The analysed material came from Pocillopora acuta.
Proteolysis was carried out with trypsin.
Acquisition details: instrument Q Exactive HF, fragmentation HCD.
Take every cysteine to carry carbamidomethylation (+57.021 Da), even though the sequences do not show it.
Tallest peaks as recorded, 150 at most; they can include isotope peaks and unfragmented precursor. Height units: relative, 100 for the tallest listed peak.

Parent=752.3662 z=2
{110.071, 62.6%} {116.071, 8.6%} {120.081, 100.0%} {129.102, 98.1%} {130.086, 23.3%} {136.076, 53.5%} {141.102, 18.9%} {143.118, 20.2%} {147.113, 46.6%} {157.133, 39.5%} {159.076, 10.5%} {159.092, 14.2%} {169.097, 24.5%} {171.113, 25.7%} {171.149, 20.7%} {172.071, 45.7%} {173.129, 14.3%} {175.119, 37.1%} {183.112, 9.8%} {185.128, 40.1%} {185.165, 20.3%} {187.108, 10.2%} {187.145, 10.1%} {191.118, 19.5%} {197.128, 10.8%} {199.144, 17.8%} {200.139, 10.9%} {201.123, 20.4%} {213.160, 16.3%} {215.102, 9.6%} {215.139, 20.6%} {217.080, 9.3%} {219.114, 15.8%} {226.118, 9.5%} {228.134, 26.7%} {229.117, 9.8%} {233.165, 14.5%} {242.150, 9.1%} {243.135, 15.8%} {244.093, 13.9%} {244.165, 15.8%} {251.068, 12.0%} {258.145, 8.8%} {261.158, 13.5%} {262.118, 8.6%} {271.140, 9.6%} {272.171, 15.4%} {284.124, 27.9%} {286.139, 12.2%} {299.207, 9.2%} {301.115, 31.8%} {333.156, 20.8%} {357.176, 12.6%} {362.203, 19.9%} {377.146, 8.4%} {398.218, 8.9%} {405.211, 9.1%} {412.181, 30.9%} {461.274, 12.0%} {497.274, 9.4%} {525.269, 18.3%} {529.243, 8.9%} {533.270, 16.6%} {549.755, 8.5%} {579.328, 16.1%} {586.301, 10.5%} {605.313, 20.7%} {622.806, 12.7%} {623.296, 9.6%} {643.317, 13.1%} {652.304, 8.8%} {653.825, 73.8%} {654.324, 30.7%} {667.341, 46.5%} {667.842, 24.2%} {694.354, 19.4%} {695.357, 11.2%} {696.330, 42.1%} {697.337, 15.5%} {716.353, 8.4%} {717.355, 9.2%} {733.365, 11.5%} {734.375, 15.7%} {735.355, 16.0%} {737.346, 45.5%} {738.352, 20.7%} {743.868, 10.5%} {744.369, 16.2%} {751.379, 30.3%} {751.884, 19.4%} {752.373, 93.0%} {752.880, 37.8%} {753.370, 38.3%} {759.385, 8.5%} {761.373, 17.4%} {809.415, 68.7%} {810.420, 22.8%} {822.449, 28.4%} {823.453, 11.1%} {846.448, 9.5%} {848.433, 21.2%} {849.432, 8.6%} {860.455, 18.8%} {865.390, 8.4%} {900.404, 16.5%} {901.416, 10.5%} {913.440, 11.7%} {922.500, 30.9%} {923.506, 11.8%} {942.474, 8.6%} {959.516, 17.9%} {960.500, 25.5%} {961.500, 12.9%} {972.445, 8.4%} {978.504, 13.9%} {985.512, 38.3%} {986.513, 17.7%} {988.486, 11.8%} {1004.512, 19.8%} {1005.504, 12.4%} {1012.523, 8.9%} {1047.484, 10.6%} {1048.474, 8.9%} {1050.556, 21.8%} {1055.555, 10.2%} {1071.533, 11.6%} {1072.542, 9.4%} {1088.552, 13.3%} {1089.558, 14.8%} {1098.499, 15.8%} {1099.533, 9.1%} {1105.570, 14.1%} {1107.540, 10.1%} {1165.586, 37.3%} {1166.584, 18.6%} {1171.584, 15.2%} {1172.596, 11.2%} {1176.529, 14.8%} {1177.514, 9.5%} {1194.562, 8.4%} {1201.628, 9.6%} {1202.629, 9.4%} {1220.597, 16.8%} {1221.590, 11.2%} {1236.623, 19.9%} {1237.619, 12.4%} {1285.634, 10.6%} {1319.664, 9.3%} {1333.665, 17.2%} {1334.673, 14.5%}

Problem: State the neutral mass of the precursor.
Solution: First m/z − 1.00728, then × 2: 1502.718 Da.

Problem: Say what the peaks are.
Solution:
- imm(F), 120.081
- imm(Y), 136.076
- imm(W), 159.092
- y1, 175.119
- a2, 191.118
- b2, 219.114
- b3, 333.156
- y4, 579.328
- y8++, 586.301
- y9++, 643.317
- y5, 694.354
- y5 isotope, 695.357
- p-NH3++, 743.868
- p-NH3++ isotope, 744.369
- p++, 752.373
- p++ isotope, 752.880
- y6, 822.449
- y6 isotope, 823.453
- y7, 985.512
- y7 isotope, 986.513
- y8, 1171.584
- y8 isotope, 1172.596
- y9, 1285.634

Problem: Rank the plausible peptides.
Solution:
1. AFNWYKDQIYR: 90%

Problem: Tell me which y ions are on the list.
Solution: y1, y4, y5, y6, y7, y8 and y9.

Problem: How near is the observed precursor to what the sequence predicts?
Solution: The expected m/z is 752.3726, making the error -8.5 ppm.

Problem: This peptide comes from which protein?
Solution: UspA domain-containing protein (pdam_00008188, A0A3M6TC74, Pocillopora damicornis), residues 184 to 194; it is shared, with other genes numbering 1.